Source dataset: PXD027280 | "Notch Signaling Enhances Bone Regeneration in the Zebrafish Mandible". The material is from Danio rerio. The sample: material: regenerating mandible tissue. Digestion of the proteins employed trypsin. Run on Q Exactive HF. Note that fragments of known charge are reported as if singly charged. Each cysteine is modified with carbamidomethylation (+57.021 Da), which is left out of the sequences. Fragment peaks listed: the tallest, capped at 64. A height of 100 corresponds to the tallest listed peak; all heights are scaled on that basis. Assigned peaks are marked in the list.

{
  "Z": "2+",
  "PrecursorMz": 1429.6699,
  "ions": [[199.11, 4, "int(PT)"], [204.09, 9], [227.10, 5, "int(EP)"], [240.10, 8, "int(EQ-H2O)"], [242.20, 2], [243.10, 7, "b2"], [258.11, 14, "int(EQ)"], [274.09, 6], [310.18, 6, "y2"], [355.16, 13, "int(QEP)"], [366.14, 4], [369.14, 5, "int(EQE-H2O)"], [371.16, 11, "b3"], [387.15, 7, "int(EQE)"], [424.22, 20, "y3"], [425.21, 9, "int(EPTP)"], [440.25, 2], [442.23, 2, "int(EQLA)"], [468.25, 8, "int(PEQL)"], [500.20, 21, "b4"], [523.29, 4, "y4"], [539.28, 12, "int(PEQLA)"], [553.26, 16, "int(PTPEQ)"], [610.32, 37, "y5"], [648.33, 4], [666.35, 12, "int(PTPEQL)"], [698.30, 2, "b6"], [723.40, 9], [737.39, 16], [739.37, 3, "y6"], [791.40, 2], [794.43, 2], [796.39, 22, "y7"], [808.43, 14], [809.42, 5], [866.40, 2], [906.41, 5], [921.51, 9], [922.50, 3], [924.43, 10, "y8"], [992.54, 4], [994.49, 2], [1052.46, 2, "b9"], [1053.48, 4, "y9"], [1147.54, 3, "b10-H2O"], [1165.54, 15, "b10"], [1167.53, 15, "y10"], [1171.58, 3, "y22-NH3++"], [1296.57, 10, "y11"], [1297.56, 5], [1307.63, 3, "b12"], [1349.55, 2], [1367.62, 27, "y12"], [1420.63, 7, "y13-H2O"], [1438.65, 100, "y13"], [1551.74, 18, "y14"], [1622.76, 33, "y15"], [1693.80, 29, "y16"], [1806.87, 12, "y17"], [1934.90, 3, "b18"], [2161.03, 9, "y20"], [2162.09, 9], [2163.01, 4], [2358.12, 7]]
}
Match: [Acetyl]-AEQEPTPEQLAAIAAENEQGESVNYK
Chance of being right: 0.99
Molecular formula: C121H188N32O48
Calculated monoisotopic mass: 2857.3254 Da
Precursor mass error: -0.0 ppm
Share of listed intensity explained: 81%
Bond coverage: 20 of 25
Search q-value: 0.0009
Measured neutral mass: 2857.325 Da
Order taken from the database: A1-E2, P5-T6, P7-Q9, Y25-K26